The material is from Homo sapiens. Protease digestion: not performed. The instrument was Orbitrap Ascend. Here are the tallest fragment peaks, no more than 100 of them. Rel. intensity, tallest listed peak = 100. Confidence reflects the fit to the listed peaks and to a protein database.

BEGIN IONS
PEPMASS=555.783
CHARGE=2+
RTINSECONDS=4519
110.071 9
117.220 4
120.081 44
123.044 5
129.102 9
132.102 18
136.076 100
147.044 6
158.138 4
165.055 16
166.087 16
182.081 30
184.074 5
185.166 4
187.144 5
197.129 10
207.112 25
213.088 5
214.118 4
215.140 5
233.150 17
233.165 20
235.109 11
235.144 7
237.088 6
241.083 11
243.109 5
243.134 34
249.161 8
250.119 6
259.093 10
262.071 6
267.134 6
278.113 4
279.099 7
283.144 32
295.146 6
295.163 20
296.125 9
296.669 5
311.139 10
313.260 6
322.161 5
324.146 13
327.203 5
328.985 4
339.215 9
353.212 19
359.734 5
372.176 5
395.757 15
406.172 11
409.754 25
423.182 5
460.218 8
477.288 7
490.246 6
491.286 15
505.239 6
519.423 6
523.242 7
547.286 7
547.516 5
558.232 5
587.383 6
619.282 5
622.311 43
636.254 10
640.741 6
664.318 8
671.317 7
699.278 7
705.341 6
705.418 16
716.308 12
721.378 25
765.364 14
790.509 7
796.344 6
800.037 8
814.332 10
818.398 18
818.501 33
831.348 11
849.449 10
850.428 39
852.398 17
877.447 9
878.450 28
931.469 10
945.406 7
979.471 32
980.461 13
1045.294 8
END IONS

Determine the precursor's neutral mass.
The calculation (m/z − 1.00728) × 2 returns 1109.551 Da.

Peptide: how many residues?
9 residues long.

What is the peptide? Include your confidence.
WHAQVVEEL (99%)

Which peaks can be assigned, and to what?
110.071: immonium H
132.102: y1
243.134: y2-H2O
324.146: b2
372.176: y3-H2O
523.242: b4
622.311: b5
721.378: b6
850.428: b7
979.471: b8

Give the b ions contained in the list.
b2, b4, b5, b6, b7 and b8.

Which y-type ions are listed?
y1.